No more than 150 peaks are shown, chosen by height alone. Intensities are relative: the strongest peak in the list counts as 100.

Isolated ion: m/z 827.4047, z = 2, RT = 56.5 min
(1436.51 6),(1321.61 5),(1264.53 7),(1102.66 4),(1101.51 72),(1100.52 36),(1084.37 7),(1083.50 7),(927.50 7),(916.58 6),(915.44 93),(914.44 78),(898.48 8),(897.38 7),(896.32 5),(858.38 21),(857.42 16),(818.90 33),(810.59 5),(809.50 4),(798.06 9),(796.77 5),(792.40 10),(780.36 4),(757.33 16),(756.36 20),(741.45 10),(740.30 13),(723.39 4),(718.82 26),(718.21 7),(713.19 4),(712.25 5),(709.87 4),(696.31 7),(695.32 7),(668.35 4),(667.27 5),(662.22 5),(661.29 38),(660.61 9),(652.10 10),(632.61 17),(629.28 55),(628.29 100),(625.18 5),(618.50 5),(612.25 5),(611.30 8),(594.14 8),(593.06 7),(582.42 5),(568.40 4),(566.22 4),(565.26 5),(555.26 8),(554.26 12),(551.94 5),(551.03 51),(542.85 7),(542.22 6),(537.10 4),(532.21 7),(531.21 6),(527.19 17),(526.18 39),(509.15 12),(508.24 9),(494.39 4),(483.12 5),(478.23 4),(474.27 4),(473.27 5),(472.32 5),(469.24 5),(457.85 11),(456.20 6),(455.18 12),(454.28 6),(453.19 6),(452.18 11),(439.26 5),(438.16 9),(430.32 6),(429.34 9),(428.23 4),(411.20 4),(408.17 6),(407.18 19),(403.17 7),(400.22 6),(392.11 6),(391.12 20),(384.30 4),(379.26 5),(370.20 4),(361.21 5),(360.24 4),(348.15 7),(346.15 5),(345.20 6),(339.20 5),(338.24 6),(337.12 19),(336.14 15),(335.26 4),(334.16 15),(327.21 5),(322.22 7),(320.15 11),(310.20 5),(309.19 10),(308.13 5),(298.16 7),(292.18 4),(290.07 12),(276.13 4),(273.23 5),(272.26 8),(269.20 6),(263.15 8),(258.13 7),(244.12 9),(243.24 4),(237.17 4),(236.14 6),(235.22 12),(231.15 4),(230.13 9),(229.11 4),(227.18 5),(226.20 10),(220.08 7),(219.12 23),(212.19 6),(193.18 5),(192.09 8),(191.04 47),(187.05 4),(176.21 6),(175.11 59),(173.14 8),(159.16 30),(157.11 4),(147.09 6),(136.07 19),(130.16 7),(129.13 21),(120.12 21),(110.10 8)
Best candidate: AFDGYWGTKPQIDR
Chance of being right: 99%
Also possible: nothing close
Calculated mass: 1652.7947 Da | Precursor error: +0.1 ppm | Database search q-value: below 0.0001 | Observed mass: 1652.795 Da | Residues whose order the peaks leave open: A1-F2
Assignments:
immonium F: 120.12
immonium Y: 136.07
y1-H2O: 157.11
immonium W: 159.16
y1: 175.11
a2: 191.04
b2: 219.12
y2: 290.07
b3: 334.16
b4: 391.12
b4 M+1: 392.11
y3: 403.17
y7(2+): 429.34
y8(2+): 457.85
a5: 526.18
y4: 531.21
y9(2+): 551.03
b5: 554.26
y5-NH3: 611.30
y5: 628.29
y5 M+1: 629.28
y10(2+): 632.61
y11(2+): 661.29
a6: 712.25
y12(2+): 718.82
b6: 740.30
y6: 756.36
prec-H2O(2+): 818.90
y7: 857.42
y8: 914.44
y9-NH3: 1083.50
y9: 1100.52

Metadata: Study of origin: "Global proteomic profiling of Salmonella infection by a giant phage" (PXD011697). organism=Salmonella phage SPN3US. Recorded for this sample: material: cells; medium: M9CA medium with glucose. The proteins had been digested by trypsin. Spectra were acquired on Orbitrap Fusion Lumos. MS2 resolution: low (0.5 m/z tolerance).